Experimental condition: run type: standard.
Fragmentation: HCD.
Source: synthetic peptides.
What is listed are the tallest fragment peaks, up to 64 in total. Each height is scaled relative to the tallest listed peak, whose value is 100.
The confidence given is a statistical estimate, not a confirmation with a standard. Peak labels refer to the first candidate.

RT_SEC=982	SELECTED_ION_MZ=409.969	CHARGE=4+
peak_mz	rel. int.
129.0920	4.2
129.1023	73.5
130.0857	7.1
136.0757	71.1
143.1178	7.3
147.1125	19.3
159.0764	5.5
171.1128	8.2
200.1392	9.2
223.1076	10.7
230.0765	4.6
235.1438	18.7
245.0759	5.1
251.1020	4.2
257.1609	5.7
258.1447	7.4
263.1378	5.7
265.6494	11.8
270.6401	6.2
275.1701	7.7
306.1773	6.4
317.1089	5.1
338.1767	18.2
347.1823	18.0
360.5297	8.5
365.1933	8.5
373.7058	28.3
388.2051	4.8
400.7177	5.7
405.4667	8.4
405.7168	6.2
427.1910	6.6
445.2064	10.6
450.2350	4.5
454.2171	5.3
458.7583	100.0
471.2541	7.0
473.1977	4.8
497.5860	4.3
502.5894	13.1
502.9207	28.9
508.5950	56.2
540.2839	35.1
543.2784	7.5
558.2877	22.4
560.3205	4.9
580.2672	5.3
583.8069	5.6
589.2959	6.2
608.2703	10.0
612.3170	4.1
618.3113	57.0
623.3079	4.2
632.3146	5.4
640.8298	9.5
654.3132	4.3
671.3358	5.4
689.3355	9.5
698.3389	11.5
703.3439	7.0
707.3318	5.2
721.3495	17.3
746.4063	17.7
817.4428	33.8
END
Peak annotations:
y1 +K 147.1125
y2 +Q 275.1701
y5 +DEV 618.3113
y6 +K 746.4063
y6^2 373.7058
y7 +A 817.4428
y8^2 +V 458.7583
y8^3 306.1773
y9^2 +Y 540.2839
y9^3 360.5297
y10^2 +S 583.8069
y11^2 +G 612.3170
y12^2 +G 640.8298
y13^2 +D 698.3389
y14^3 +K 508.5950
b5 471.2541
b6 +S 558.2877
b7 +Y 721.3495
b12^2 632.3146
b14^3 +VQ 497.5860
y1-H2O 129.1023
y1-NH3 130.0857
y2-H2O 257.1609
y2-NH3 258.1447
y6-NH3^2 365.1933
y7-NH3^2 400.7177
y13-H2O^2 689.3355
b6-H2O^2 270.6401
b7-H2O 703.3439
b12-H2O^2 623.3079
parent-H2O^4 405.4667
parent-NH3^4 405.7168
int(VA-CO) 143.1178
int(VA) 171.1128
int(AK) 200.1392
int(SY-CO) 223.1076
int(DGG) 230.0765
int(YV-CO) 235.1438
int(DE) 245.0759
int(SY) 251.1020
int(YV) 263.1378
int(DGGS) 317.1089
immonium Y 136.0757
Possible sequences:
#1 IKDGGSYVAKDEVQK (99%)
Mods: none; Molecular formula: C71H117N19O25; Share of listed intensity explained: 80%; Cleavages seen: 13 of 14; Residues the ladder does not order: D11-E12